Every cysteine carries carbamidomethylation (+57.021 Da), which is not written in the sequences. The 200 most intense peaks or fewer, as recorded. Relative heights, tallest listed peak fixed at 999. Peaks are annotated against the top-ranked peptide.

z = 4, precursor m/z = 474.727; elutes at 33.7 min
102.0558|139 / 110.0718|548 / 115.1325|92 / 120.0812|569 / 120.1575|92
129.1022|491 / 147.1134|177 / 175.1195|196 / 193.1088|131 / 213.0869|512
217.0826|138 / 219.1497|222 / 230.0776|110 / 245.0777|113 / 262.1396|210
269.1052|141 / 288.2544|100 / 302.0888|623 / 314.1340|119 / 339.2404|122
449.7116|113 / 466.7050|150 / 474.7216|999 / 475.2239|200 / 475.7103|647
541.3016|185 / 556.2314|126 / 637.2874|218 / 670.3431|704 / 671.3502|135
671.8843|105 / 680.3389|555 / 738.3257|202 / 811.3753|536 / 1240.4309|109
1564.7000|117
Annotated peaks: 147.1134 (y1) | 449.7116 (y7++) | 339.2404 (b3) | 541.3016 (b5) | 670.3431 (b6) | 129.1022 (y1-H2O) | 102.0558 (immonium E) | 671.3502 (b6 13C)
Call: KPISDEVNDSDEEYKK, 90%
Elemental formula: C80H126N20O33; Bond coverage: 5 of 15; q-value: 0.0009; Measured neutral mass: 1894.879 Da

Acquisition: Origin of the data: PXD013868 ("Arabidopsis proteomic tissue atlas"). The origin of the sample is Arabidopsis thaliana. Sample details: strain: Columbia-0; genotype: wild type. Digestion protease: trypsin. Acquired on Q Exactive HF with HCD.